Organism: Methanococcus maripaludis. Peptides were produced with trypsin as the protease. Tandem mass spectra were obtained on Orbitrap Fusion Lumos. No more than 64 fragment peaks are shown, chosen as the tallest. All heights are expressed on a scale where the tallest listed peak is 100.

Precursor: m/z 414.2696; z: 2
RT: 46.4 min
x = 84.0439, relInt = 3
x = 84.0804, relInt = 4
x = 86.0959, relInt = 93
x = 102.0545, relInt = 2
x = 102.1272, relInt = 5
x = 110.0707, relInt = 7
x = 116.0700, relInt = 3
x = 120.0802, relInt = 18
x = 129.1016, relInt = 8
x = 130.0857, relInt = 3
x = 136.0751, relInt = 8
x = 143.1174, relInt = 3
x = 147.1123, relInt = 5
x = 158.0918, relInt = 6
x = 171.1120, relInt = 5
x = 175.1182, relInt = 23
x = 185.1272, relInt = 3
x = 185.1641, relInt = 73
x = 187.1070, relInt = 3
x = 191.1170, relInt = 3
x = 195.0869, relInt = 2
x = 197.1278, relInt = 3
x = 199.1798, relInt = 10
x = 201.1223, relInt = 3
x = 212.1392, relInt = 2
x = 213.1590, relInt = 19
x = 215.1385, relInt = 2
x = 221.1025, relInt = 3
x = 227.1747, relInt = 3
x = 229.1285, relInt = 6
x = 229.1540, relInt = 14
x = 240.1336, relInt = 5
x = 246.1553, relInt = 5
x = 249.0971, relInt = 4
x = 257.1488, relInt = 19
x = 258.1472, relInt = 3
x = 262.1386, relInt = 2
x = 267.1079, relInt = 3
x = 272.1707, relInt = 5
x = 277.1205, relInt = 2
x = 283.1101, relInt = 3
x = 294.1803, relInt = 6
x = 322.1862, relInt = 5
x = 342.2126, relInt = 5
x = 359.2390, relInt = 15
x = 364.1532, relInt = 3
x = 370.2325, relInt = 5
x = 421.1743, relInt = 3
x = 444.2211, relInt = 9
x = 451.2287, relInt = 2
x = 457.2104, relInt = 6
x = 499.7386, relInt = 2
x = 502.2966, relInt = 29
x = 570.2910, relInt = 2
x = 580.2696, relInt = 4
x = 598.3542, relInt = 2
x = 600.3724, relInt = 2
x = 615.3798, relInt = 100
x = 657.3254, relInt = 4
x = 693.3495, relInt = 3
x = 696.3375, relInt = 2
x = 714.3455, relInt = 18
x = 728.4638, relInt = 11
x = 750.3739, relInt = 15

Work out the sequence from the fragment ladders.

Precursor m/z = 414.2696, charge = 2+, neutral mass = 826.525 Da.

y ladder (C-terminus first), start = water + proton (19.018):
y1 175.1182: +156.1004 = R
y2 246.1553: +71.0371 = A
y3 359.2390: +113.0837 = L/I
y4 502.2966: +143.0576 = E(+14.02)
y5 615.3798: +113.0832 = L/I
y6 728.4638: +113.0840 = L/I
From: last y ion; to: whole peptide (MH+); difference: 99.07 = V

Peptide: VILE(me)IAR | calculated mass: 826.528 Da. The steps do not tell L from I, so the letters chosen there are not shown by the ladders.

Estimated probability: 0.90
Peak identities: {"615.38": "y(5)+", "86.10": "immonium L/I", "185.16": "a(2)+", "502.30": "y(4)+", "175.12": "y(1)+", "257.15": "int. LE(me)", "213.16": "b(2)+", "359.24": "y(3)+", "229.15": "int. LE(me)-CO", "728.46": "y(6)+", "199.18": "int. IL-CO", "229.13": "y(2)-NH3+", "158.09": "y(1)-NH3+", "370.23": "int. ILE(me)", "342.21": "y(3)-NH3+", "246.16": "y(2)+", "227.17": "int. IL", "185.13": "int. IA", "598.35": "y(5)-NH3+"}